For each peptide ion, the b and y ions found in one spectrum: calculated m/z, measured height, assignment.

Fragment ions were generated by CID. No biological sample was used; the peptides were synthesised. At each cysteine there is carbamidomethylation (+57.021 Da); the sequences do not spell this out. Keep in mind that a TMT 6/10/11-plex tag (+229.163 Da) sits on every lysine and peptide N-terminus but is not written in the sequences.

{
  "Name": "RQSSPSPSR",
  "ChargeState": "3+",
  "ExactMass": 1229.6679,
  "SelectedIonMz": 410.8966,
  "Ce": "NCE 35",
  "mz": [131.579,175.119,180.106,193.639,257.669,262.151,272.148,301.185,315.664,344.701,359.204,386.271,393.227,423.209,436.743,446.236,485.269,514.330,528.785,543.289,630.321,688.394,717.353,845.411,872.479],
  "h": [30,230,10,60,80,40,240,110,60,320,310,190,540,110,600,140,80,380,1000,820,70,20,60,30,20],
  "ion": ["y2^2","y1","y3^2","b1^2","b2^2","y2","y5^2","b3^2","y6^2","b4^2","y3","b1","b5^2","y8^2","b6^2","y4","b7^2","b2","b8^2","y5","y6","b4","y7","y8","b6"]
}

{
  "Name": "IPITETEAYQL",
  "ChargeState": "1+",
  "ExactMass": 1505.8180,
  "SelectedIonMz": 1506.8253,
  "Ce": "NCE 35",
  "mz": [553.391,654.439,724.351,783.481,884.529,954.441,1013.572,1084.609,1164.578,1247.672,1375.731],
  "h": [60,60,70,190,140,10,520,820,240,980,1000],
  "ion": ["b3","b4","y6","b5","b6","y8","b7","b8","y10","b9","b10"]
}

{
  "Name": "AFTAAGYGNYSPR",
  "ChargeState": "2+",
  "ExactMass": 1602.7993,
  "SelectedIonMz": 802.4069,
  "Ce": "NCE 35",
  "mz": [272.172,301.207,359.204,448.276,522.267,549.323,620.361,636.310,691.398,693.331,748.419,856.395,911.482,913.416,968.504,984.453,1055.490,1082.547,1156.538,1245.610,1303.607,1332.642,1429.695],
  "h": [100,550,100,610,130,630,790,70,770,430,600,250,410,1000,190,970,860,370,970,300,940,400,110],
  "ion": ["y2","b1","y3","b2","y4","b3","b4","y5","b5","y6","b6","y7","b7","y8","b8","y9","y10","b9","y11","b10","y12","b11","b12"]
}

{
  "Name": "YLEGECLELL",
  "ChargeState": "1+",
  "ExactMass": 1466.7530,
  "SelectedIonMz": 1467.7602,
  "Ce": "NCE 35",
  "mz": [506.318,635.360,692.382,821.424,981.455,1075.534,1094.539,1223.582,1336.666],
  "h": [50,150,50,200,230,10,270,1000,850],
  "ion": ["b2","b3","b4","b5","b6","y9","b7","b8","b9"]
}

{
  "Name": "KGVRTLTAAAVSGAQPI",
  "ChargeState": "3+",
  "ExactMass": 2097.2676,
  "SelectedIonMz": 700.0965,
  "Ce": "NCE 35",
  "mz": [229.155,557.379,572.304,587.428,643.421,671.372,678.386,678.940,714.459,763.993,807.509,836.020,871.538,884.484,935.567],
  "h": [111,49,37,111,25,49,86,123,86,247,99,62,259,49,1000],
  "ion": ["y2","b6^2","y6","b1","b8^2","y7","y14^2","b9^2","b10^2","b11^2","b12^2","b13^2","b14^2","y10","b15^2"]
}

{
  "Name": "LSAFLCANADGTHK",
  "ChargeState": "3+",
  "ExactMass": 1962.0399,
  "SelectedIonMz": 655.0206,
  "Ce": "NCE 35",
  "mz": [257.171,307.695,336.206,343.254,376.276,393.719,429.238,430.286,486.259,501.323,513.335,521.778,601.793,614.382,648.392,658.335,671.404,731.869,761.476,767.388,786.431,794.393,810.904,857.468,921.507,971.511,992.544,1042.548,1106.587,1177.624,1202.578,1292.651,1349.672,1450.720],
  "h": [394,66,524,82,1000,131,164,82,115,279,771,98,98,148,229,16,394,49,639,66,541,361,164,164,262,131,295,66,115,82,33,279,33,66],
  "ion": ["y2^2","y3^2","y4^2","b1","y1","y5^2","y6^2","b2","y7^2","b3","y2","y8^2","y9^2","y3","b4","y10^2","y4","y11^2","b5","y12^2","y5","b13^2","y13^2","y6","b6","y7","b7","y8","b8","b9","y9","b10","b11","b12"]
}

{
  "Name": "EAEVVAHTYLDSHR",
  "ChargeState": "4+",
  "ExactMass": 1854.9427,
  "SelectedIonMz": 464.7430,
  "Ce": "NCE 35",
  "mz": [156.593,175.119,200.109,257.622,297.815,312.178,314.164,343.502,359.213,367.181,395.696,399.210,400.204,430.250,433.226,446.220,476.241,483.266,499.920,514.237,533.790,550.268,559.292,561.284,599.802,615.322,627.321,649.336,658.361,671.864,729.377,757.429,772.893,790.384,828.466,891.432],
  "h": [47,116,302,23,93,93,23,116,47,163,70,279,233,279,419,535,70,70,70,558,116,604,1000,233,721,395,93,233,395,70,604,70,47,23,47,47],
  "ion": ["y2^2","y1","y3^2","y4^2","y7^3","y2","y5^2","y8^3","b1","y9^3","y6^2","y3","y10^3","b2","y11^3","y7^2","y12^3","b7^2","y13^3","y4","b8^2","y9^2","b3","b13^3","y10^2","b9^2","y5","y11^2","b4","b10^2","b11^2","b5","b12^2","y6","b6","y7"]
}

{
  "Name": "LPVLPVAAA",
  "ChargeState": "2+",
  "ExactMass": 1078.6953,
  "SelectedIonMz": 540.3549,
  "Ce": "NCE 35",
  "mz": [232.129,428.250,652.460,848.581,919.618],
  "h": [77,615,1000,308,154],
  "ion": ["y3","y5","b4","b6","b7"]
}

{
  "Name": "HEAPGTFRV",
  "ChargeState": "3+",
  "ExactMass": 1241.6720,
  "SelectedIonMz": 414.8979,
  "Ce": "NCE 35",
  "mz": [184.118,248.639,284.158,332.684,338.692,361.195,367.229,374.211,421.256,438.732,496.272,522.303,563.304,567.309,579.325,676.378],
  "h": [20,100,360,50,1000,20,80,50,20,10,60,30,10,430,80,150],
  "ion": ["b1^2","b2^2","b3^2","b4^2","y6^2","b5^2","b1","y7^2","y3","y8^2","b2","y4","b8^2","b3","y5","y6"]
}

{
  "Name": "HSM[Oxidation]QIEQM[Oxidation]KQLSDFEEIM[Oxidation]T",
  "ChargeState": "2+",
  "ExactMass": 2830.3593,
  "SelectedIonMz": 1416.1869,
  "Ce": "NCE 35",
  "mz": [454.261,509.228,601.297,729.355,785.339,802.420,842.439,866.450,922.992,930.950,971.482,995.471,1024.021,1052.013,1097.555,1099.540,1100.482,1116.042,1162.077,1189.560,1226.598,1228.540,1233.076,1246.576,1283.140,1356.658,1585.798,1603.834,1731.892,1732.833,1844.976,1860.892,1932.008,1989.935],
  "h": [58,35,23,35,70,58,151,23,174,58,233,23,628,81,221,140,163,35,1000,23,651,58,58,81,907,791,105,116,116,151,151,81,35,58],
  "ion": ["b2","y4","b3","b4","y6","b9^2","b5","b10^2","b11^2","y13^2","b6","y14^2","b13^2","y15^2","b14^2","b7","y9","y16^2","b15^2","y17^2","b16^2","y10","y18^2","b8","b17^2","b18^2","y11","b9","b10","y12","b11","y13","b12","y14"]
}